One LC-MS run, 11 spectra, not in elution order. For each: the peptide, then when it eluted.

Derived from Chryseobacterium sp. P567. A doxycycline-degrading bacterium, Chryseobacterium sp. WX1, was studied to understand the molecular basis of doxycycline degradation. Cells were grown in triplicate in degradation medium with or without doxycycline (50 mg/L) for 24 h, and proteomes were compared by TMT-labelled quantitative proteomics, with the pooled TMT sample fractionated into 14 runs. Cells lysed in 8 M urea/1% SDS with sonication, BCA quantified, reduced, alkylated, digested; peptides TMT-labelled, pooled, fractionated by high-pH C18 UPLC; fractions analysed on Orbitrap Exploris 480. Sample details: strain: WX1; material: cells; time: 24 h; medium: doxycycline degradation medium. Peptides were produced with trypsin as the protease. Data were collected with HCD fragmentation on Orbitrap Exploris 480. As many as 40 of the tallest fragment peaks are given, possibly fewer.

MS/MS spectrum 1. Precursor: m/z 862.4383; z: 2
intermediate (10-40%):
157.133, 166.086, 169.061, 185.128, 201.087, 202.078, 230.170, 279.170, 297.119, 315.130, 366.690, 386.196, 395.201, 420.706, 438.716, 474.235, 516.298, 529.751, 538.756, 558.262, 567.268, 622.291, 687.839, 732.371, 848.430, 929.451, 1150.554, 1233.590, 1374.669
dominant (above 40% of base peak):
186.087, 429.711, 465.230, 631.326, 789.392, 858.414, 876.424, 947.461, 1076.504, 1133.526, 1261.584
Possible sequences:
1) [TMT6plex]-SAQDTGSAEGQIALF	99%
Annotated peaks:
157.133 int. IA-28
166.086 y1
185.128 int. IA
186.087 int. GQ
201.087 int. AE
230.170 tag ion
279.170 y2
315.130 int. AQD
516.298 b3
631.326 b4
732.371 b5
789.392 b6
848.430 a7
858.414 b7-18
876.424 b7
929.451 b8-18
947.461 b8
1076.504 b9
1133.526 b10
1233.590 a11
1261.584 b11
1374.669 b12
RT (min): 37.1

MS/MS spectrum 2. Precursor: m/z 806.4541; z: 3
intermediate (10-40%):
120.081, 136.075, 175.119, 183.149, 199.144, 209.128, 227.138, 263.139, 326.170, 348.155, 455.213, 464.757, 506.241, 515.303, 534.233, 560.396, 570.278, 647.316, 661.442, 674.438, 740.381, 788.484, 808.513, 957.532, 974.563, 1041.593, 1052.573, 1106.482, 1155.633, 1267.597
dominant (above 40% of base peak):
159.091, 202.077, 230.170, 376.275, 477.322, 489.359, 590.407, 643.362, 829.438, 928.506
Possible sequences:
1) [TMT6plex]-N[Deamidated]GIQWVINPLDEFALTK[TMT6plex]	95%
Annotated peaks:
120.081 imm. F
159.091 imm. W
230.170 tag ion
326.170 int. PLD
348.155 int. EFA
376.275 y1
455.213 int. PLDE
477.322 y2
515.303 b3
590.407 y3
643.362 b4
661.442 y4
808.513 y5
829.438 b5
928.506 b6
1041.593 b7
1052.573 y7
1155.633 b8
RT (min): 42.5

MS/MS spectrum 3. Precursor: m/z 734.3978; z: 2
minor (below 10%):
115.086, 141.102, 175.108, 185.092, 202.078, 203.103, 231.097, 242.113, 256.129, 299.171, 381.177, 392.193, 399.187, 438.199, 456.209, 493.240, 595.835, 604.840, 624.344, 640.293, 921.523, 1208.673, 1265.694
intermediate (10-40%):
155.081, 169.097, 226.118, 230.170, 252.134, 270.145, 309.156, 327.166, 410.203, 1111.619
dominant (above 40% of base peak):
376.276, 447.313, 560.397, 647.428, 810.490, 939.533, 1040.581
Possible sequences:
1) TTGPATEYSIAK[TMT6plex]	99%
Annotated peaks:
141.102 int. PA-28
155.081 int. GP
169.097 int. PA
175.108 a2
185.092 b2-18
203.103 b2
226.118 int. GPA
230.170 tag ion
231.097 int. TE
242.113 b3-18
252.134 int. PAT-18
256.129 int. TGP
270.145 int. PAT
327.166 int. TGPA
376.276 y1
399.187 int. PATE
410.203 b5-18
447.313 y2
560.397 y3
595.835 y9-18^2+
604.840 y9^2+
624.344 y10-18^2+
640.293 b7-18
647.428 y4
810.490 y5
921.523 y6-18
939.533 y6
1040.581 y7
1111.619 y8
1208.673 y9
1265.694 y10
RT (min): 22.1

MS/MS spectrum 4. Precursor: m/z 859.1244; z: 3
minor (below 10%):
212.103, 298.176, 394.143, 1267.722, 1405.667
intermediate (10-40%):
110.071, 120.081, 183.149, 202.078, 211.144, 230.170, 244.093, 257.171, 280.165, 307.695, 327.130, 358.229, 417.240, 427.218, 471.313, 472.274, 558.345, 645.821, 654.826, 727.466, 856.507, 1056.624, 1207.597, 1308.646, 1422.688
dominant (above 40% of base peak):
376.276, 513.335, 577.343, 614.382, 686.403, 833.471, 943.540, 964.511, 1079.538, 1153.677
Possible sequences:
1) [TMT6plex]-QLSQFMDQTNPLSEITHK[TMT6plex]	99%
Annotated peaks:
110.071 imm. H
120.081 imm. F
183.149 int. PL-28
211.144 int. PL
212.103 int. NP
230.170 tag ion
244.093 int. DQ
257.171 y2^2+
280.165 int. PLS-18
298.176 int. PLS
307.695 y3^2+
358.229 b1
376.276 y1
394.143 int. FMD
427.218 int. PLSE
471.313 b2
472.274 y6^2+
513.335 y2
558.345 b3
577.343 y8^2+
614.382 y3
686.403 b4
727.466 y4
833.471 b5
856.507 y5
943.540 y6
964.511 b6
1056.624 y7
1079.538 b7
1153.677 y8
1207.597 b8
1267.722 y9
1308.646 b9
1405.667 b10-17
1422.688 b10
RT (min): 40.2

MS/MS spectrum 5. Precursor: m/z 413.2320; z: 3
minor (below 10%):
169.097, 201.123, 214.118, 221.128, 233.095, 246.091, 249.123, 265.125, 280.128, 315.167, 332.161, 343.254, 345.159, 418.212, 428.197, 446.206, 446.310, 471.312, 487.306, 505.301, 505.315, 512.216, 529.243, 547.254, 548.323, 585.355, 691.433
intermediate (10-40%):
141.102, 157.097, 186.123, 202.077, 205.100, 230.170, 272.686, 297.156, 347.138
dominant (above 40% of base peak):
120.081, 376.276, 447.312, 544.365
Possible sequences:
1) TMNVTFPAK[TMT6plex]	99%
Annotated peaks:
120.081 imm. F
141.102 int. PA-28
169.097 int. PA
186.123 int. NV-28
201.123 int. VT
205.100 a2
214.118 int. NV
221.128 int. TF-28
230.170 tag ion
233.095 b2
246.091 int. MN
249.123 int. TF
272.686 y3^2+
297.156 int. NVT-18
315.167 int. NVT
345.159 int. MNV
347.138 b3
376.276 y1
418.212 a4
428.197 b4-18
446.206 b4
447.312 y2
529.243 b5-18
544.365 y3
547.254 b5
691.433 y4
RT (min): 27.7

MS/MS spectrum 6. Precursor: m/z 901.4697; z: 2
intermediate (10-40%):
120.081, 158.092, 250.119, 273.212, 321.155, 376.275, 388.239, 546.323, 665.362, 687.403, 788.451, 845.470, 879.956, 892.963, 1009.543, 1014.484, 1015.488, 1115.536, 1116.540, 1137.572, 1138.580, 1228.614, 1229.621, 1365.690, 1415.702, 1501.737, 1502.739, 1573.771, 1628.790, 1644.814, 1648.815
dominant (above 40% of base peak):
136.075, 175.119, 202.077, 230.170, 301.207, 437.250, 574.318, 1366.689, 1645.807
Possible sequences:
1) [TMT6plex]-ASWLTGYEIDVYR	99%
Annotated peaks:
136.075 imm. Y
158.092 y1-17
175.119 y1
230.170 tag ion
273.212 a1
301.207 b1
321.155 y2-17
388.239 b2
437.250 y3
546.323 a3
574.318 b3
665.362 y5
687.403 b4
788.451 b5
845.470 b6
892.963 precursor-17^2+
1014.484 y8
1015.488 y8 M+1
1115.536 y9
1137.572 b8
1228.614 y10
1365.690 b10
1501.737 y12
RT (min): 39.6

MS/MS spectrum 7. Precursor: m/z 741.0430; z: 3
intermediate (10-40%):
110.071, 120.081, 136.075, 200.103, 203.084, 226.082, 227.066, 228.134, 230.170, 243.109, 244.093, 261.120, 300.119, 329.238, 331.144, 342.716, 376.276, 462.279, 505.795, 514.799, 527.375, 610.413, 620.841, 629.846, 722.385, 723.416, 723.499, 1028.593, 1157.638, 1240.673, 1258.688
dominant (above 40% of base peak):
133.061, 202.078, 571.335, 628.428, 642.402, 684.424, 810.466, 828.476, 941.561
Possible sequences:
1) [TMT6plex]-VNQIGSLSETMAAVQMAQN	99%
Annotated peaks:
133.061 y1
230.170 tag ion
243.109 y2-18
244.093 y2-17
261.120 y2
329.238 b1
331.144 int. QMA
571.335 b3
684.424 b4
810.466 b6-18
828.476 b6
941.561 b7
1028.593 b8
1157.638 b9
1240.673 b10-18
1258.688 b10
RT (min): 40.9

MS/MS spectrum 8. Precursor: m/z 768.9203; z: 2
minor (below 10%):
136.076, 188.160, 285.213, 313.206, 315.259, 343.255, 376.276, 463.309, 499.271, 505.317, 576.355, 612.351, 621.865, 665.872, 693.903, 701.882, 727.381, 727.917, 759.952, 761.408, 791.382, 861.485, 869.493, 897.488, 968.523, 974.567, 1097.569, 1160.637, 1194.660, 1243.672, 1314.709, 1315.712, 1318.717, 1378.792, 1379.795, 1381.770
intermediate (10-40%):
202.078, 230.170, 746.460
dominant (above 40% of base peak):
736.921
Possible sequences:
1) [TMT6plex]-M[Oxidation]GELN[Deamidated]GLAEK[TMT6plex]	99%
Annotated peaks:
230.170 tag ion
376.276 y1
499.271 b3-64
505.317 y2
576.355 y3
612.351 b4-64
727.381 b5-64
736.921 precursor-64^2+
746.460 y5
791.382 b5
861.485 y6
897.488 b7-64
968.523 b8-64
974.567 y7
1097.569 b9-64
1160.637 y9
RT (min): 28.0

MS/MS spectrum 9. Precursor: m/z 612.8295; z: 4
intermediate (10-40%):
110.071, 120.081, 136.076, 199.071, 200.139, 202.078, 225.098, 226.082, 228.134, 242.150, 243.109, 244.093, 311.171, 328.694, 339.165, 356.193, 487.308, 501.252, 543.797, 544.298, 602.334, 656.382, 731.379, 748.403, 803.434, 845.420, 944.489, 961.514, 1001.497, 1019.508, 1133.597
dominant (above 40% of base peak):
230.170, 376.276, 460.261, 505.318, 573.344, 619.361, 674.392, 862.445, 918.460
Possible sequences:
1) [TMT6plex]-TELTEDTLQNIVNENEK[TMT6plex]	99%
Annotated peaks:
200.139 int. NI-28
226.082 int. NE-18
228.134 int. NI
230.170 tag ion
242.150 int. LQ
243.109 int. QN
244.093 int. NE
356.193 int. LQN
376.276 y1
460.261 b2
487.308 y2-18
505.318 y2
573.344 b3
602.334 y3-17
619.361 y3
656.382 b4-18
674.392 b4
731.379 y4-17
748.403 y4
803.434 b5
845.420 y5-17
862.445 y5
918.460 b6
944.489 y6-17
961.514 y6
1001.497 b7-18
1019.508 b7
RT (min): 37.4

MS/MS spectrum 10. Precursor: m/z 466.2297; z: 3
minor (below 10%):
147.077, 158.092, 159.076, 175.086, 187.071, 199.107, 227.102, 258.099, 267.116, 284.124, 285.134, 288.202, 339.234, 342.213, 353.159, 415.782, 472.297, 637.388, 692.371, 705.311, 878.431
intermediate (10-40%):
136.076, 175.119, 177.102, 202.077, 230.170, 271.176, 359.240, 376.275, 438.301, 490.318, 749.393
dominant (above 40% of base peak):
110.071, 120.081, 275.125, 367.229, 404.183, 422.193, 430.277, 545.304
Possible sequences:
1) HHFPEGFDAALR	99%
Annotated peaks:
110.071 imm. H
120.081 imm. F
158.092 y1-17
159.076 int. EG-28
175.119 y1
187.071 int. EG
199.107 int. PE-28
227.102 int. PE
271.176 y2-17
275.125 b2
284.124 int. PEG
285.134 int. HF
288.202 y2
342.213 y3-17
353.159 b6^2+
359.240 y3
404.183 b3-18
422.193 b3
430.277 y4
545.304 y5
692.371 y6
705.311 b6
749.393 y7
878.431 y8
RT (min): 22.2

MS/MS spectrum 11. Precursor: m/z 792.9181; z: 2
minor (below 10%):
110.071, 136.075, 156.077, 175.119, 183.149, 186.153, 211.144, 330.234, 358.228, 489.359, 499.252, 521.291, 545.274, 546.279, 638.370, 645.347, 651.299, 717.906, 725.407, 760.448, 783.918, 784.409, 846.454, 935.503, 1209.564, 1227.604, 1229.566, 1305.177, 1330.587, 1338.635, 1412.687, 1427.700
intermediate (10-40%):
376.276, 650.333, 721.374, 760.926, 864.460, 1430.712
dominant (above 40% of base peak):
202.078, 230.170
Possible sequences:
1) [TMT6plex]-QYEAPEFDK[TMT6plex]	99%
Annotated peaks:
136.075 imm. Y
230.170 tag ion
330.234 a1
358.228 b1
376.276 y1
521.291 b2
638.370 y3
650.333 b3
721.374 b4
783.918 precursor-18^2+
784.409 precursor-17^2+
846.454 y5-18
864.460 y5
935.503 y6
1209.564 b8
1227.604 y8
RT (min): 27.4